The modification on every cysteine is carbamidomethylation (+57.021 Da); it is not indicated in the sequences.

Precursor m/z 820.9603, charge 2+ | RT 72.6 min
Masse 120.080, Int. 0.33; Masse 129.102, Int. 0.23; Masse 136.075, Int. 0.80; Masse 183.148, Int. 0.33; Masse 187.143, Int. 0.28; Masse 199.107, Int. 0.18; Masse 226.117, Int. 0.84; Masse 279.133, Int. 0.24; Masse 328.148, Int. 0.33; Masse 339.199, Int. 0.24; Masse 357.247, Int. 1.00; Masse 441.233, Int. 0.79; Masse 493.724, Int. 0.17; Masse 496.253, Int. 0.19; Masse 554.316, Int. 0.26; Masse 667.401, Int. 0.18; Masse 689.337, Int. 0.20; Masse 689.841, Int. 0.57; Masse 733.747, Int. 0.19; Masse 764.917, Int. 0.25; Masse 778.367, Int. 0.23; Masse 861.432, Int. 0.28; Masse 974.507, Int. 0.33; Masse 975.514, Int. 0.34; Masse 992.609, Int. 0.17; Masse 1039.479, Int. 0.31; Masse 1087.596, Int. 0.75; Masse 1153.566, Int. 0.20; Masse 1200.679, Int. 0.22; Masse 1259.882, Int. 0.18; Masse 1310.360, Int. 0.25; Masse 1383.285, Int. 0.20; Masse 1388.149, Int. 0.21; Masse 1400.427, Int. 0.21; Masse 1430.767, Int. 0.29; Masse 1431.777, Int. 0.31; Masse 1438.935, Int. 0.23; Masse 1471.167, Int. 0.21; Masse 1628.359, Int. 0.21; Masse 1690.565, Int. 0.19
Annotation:
357.247 → y3 +PIK
861.432 → y8
974.507 → y9 +L
1087.596 → y10 +L
1200.679 → y11 +I
1430.767 → y13 +TE
441.233 → b4
554.316 → b5 +I
667.401 → b6 +L
129.102 → y1-H2O
183.148 → a2
328.148 → internal PTE
975.514 → y9 isotope
1431.777 → y13 isotope
Call: IPTEILLDNSSTPIK (prob. 90%)
Modified residues: none | Chemical formula: C73H125N17O25 | Precursor error: +1.7 ppm | Share of listed intensity explained: 44% | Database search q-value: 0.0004 | Order not fixed by the main ion series: I1-P2, T3-E4, D8-T12, P13-K15

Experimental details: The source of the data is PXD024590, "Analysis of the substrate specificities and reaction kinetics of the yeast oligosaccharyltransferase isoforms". The sample was prepared from Saccharomyces cerevisiae. Experimental condition: strain: BY4742 derivative; material: purified oligosaccharyltransferase complex; genotype: OST3 complex only (ost6 deletion, OST3 overexpression, OST4-1D4 tag); extract: tryptic peptides, EndoH deglycosylated. Digestion: trypsin. The spectra come from Q Exactive, and fragmentation was by HCD.